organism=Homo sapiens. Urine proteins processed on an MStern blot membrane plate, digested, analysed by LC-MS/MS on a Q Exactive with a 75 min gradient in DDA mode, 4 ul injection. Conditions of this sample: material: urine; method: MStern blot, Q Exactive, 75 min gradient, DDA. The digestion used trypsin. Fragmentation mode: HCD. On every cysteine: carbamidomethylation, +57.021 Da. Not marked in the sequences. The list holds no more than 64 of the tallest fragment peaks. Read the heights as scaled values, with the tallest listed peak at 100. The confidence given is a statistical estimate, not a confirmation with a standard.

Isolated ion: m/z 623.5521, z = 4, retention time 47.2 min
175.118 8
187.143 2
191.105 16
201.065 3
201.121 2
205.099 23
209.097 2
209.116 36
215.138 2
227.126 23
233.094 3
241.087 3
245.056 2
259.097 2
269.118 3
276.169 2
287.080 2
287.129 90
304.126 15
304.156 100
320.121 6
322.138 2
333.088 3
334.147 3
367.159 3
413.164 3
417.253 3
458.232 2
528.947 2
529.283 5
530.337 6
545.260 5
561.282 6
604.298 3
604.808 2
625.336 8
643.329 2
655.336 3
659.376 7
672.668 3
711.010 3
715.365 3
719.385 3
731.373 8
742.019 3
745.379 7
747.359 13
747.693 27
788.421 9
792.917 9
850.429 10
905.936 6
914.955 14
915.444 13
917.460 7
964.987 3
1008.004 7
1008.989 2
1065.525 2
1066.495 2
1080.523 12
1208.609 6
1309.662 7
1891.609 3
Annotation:
y1 175.118
y3 417.253
y4 530.337
y5 659.376
y6 788.421
y7 917.460
y8 1080.523
y9 1208.609
y9²⁺ 604.808
y10 1309.662
y10²⁺ 655.336
y11²⁺ 719.385
y12²⁺ 792.917
y12³⁺ 528.947
y13²⁺ 850.429
y14²⁺ 914.955
y15³⁺ 643.329
y16²⁺ 1008.004
y17²⁺ 1065.525
b2 233.094
y14-H2O²⁺ 905.936
a2 205.099
y12³⁺+i 529.283
Assignment: TMQDSVEDFKTKYEEEINKR with an M+1 precursor
Confidence: strong, 90%
Could also be: -
PTMs: none | Theoretical neutral mass: 2489.1744 Da | Intensity explained: 26% | Source protein: Keratin, type II cytoskeletal 4 (KRT4, P19013) | Observed mass: 2490.179 Da (M+1 peak) | Residues the ladder does not order: T1-M2, N18-K19